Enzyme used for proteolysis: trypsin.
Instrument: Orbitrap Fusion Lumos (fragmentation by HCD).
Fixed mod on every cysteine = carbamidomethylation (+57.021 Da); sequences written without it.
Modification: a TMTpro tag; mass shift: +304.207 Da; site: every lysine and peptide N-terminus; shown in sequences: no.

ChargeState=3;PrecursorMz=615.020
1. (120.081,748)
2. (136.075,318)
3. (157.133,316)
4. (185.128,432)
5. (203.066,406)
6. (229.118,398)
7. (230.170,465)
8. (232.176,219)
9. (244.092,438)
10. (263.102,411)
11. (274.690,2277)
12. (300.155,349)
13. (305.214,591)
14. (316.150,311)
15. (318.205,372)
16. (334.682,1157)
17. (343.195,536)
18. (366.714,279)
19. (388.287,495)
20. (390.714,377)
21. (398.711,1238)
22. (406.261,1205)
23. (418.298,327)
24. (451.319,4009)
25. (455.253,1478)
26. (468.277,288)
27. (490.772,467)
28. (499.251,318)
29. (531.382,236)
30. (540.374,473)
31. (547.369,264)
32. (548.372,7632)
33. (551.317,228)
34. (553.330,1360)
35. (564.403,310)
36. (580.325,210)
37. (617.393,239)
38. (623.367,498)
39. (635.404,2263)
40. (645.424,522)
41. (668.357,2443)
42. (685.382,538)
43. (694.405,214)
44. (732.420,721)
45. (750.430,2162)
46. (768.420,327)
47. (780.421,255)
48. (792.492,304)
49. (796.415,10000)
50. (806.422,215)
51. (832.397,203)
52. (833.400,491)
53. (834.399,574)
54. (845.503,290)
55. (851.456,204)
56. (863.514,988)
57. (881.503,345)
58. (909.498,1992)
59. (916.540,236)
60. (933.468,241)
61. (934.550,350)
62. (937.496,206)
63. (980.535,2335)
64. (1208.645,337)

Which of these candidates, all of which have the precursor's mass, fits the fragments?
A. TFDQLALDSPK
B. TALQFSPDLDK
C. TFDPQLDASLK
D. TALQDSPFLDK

Choose A, TFDQLALDSPK. Matched b and y ions per candidate: 15 for A, 2 for B, 5 for C and 2 for D.

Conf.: almost certain
Peak labels:
| m/z | ion |
|---|---|
| 120.081 | immonium F |
| 157.133 | int. LA-CO |
| 185.128 | int. LA |
| 203.066 | int. DS |
| 229.118 | int. LD |
| 244.092 | int. DQ |
| 263.102 | int. FD |
| 274.690 | y2++ |
| 300.155 | int. ALD |
| 305.214 | cleaved tag |
| 316.150 | int. LDS |
| 318.205 | y3++ |
| 366.714 | y4-H2O++ |
| 406.261 | b1 |
| 451.319 | y1 |
| 548.372 | y2 |
| 553.330 | b2 |
| 617.393 | y3-H2O |
| 635.404 | y3 |
| 668.357 | b3 |
| 732.420 | y4-H2O |
| 750.430 | y4 |
| 768.420 | a4 |
| 796.415 | b4 |
| 845.503 | y5-H2O |
| 863.514 | y5 |
| 881.503 | a5 |
| 909.498 | b5 |
| 916.540 | y6-H2O |
| 934.550 | y6 |
| 980.535 | b6 |
| 1208.645 | b8 |